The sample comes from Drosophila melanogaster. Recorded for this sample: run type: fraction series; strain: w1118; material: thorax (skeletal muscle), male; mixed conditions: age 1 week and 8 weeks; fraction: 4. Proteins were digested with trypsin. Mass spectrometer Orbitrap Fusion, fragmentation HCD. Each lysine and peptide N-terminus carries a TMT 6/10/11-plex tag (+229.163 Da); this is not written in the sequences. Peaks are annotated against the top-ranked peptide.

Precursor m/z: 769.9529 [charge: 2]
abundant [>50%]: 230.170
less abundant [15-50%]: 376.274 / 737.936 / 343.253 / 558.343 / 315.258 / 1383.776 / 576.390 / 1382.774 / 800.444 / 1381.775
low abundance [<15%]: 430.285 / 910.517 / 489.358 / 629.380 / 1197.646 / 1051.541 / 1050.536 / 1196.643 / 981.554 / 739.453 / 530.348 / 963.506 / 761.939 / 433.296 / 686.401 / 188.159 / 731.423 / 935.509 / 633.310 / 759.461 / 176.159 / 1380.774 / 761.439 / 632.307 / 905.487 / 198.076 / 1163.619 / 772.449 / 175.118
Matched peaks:
376.274	y1
489.358	y2
576.390	y3
739.453	y4
910.517	y6
981.554	y7
1196.643	y9
343.253	b1
430.285	b2
558.343	b3
629.380	b4
686.401	b5
800.444	b6
963.506	b7
1050.536	b8
1163.619	b9
315.258	a1
530.348	a3
772.449	a6
935.509	a7
761.439	prec-NH3++
230.170	cleaved tag
761.939	prec-NH3++ isotope
1051.541	b8 isotope
1197.646	y9 isotope
Proposed peptide: LSQAGNYSIK
Probability correct: 0.99
PTMs: only the fixed ones
Bonds covered: 9 of 9
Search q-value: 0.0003
Protein match: Protein Obscurin (Obsc, A8DYP0)
Taxon: Drosophila melanogaster
Order not fixed by the main ion series: none